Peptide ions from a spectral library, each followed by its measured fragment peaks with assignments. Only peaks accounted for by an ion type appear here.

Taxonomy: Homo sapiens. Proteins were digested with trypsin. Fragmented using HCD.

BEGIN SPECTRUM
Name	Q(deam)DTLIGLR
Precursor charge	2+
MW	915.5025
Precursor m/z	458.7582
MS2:
345.225   100 <y3>
672.440   33 <y6>
175.119   30 <y1>
571.393   28 <y5>
328.116   15 <b3-H2O>
227.066   15 <b2-H2O>
441.196   10 <b4-H2O>
245.077   9 <b2>
187.144   9 <int(TL-CO)>
328.198   9 <y3-NH3>
158.092   8 <y1-NH3>
787.465   8 <y7>
217.083   4 <a2>
346.124   4 <b3>
441.286   3 <y4-NH3>
288.204   3 <y2>
215.140   2 <int(TL)>
END SPECTRUM
Probability: 99%

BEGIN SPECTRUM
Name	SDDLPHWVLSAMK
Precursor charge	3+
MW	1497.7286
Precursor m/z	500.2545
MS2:
534.788   100 <y9++>
834.457   93 <y7>
486.265   59 <y8++>
235.121   54 <int(PH)>
203.068   48 <b2>
201.125   46 <int(LS)>
175.073   43 <a2>
129.103   42 <y1-H2O>
318.095   23 <b3>
525.779   21 <y9-H2O++>
648.849   21 <y11++>
147.114   20 <y1>
706.359   20 <y12++>
110.072   19 <imm(H)>
278.155   18 <y2>
1068.573   17 <y9>
648.385   16 <y6>
159.093   13 <imm(W)>
130.086   6 <y1-NH3>
END SPECTRUM
Probability: 99%

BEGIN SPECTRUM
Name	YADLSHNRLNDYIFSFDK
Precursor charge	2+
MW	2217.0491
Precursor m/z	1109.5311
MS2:
496.238   100 <y4>
731.836   99 <b12++>
643.306   95 <y5>
650.305   95 <b11++>
1299.602   80 <b11>
262.139   69 <y2>
409.206   58 <y3>
350.133   51 <b3>
788.378   46 <b13++>
919.452   39 <y7>
934.964   37 <y15++>
147.112   36 <y1>
1101.020   35 <precursor-NH3++>
120.081   34 <imm(F)>
896.923   31 <b15-H2O++ isotope>
235.107   30 <b2>
129.102   29 <y1-H2O>
1575.749   29 <b13>
136.075   27 <imm(Y)>
1462.666   25 <b12>
896.422   25 <b15-H2O++>
1547.753   22 <a13>
861.912   22 <b14++>
207.112   21 <a2>
1036.474   20 <b17++>
130.086   19 <y1-NH3>
756.391   19 <y6>
1722.815   18 <b14>
497.201   17 <int(FSFD)>
905.427   16 <b15++>
1100.522   14 <precursor-H2O++>
957.448   13 <b8>
244.128   11 <y2-H2O>
1694.821   11 <a14>
1184.576   10 <b10>
641.794   10 <b11-NH3++>
723.326   10 <b12-NH3++>
478.228   9 <y4-H2O>
779.871   9 <b13-NH3++>
625.297   9 <y5-H2O>
110.071   9 <imm(H)>
1282.581   9 <b11-NH3>
1531.749   8 <y12>
878.419   8 <y14++>
1070.532   8 <b9>
834.908   8 <y13++>
687.301   8 <b6>
970.457   7 <b16-NH3++>
659.313   7 <a6>
926.459   7 <y15-NH3++>
1261.608   7 <y10>
641.301   7 <b11-H2O++>
992.478   6 <y16++>
1034.480   6 <y8>
END SPECTRUM
Probability: 99%

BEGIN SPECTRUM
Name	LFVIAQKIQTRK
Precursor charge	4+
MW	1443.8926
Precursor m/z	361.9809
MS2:
120.081   100 <imm(F)>
543.344   93 <y9++>
486.801   92 <y8++>
219.149   60 <int(FV-CO)>
645.404   44 <y5>
773.501   33 <y6>
233.165   31 <a2>
185.165   30 <int(VI-CO)>
532.319   27 <y4>
442.773   25 <y7-NH3++>
442.279   23 <y7-H2O++>
247.144   19 <int(FV)>
534.827   18 <y9-NH3++>
129.102   16 <y1-H2O>
387.253   15 <y6++>
261.159   14 <b2>
451.283   11 <y7++>
901.557   10 <y7>
592.878   10 <y10++>
213.159   5 <int(VI)>
200.102   5 <int(AQ)>
478.288   5 <y8-NH3++>
313.185   4 <int(IAQ)>
404.263   4 <y3>
157.134   3 <int(IA-CO)>
185.130   3 <int(IA)>
257.159   3 <int(QK)>
328.196   2 <int(AQK)>
END SPECTRUM
Probability: 99%

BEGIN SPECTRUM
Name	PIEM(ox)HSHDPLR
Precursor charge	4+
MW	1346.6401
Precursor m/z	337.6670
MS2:
385.256   100 <y3>
321.668   87 <precursor-CH4SO++++>
321.918   51 <precursor-CH4SO++++ isotope>
193.132   43 <y3++>
321.805   39 <b8+++>
183.149   23 <a2>
288.203   21 <y2>
175.119   21 <y1>
417.537   18 <y10+++>
333.165   15 <precursor-H2O++++>
424.690   15 <b7++>
110.072   13 <imm(H)>
482.204   12 <b8++>
211.144   10 <b2>
362.692   10 <y6++>
500.282   10 <y4>
250.645   10 <y4++>
283.462   10 <b7+++>
333.416   8 <precursor-H2O++++ isotope>
569.260   8 <y9++>
340.186   7 <b3>
431.220   7 <y7++>
504.737   6 <y8++>
472.739   5 <y8-CH4SO++>
415.684   5 <b7-H2O++>
225.098   4 <int(HS)>
367.246   4 <y3-H2O>
537.261   4 <y9-CH4SO++>
215.139   4 <int(IE-CO)>
243.134   4 <int(IE)>
560.249   4 <y9-H2O++>
368.228   3 <y3-NH3>
END SPECTRUM
Probability: 99%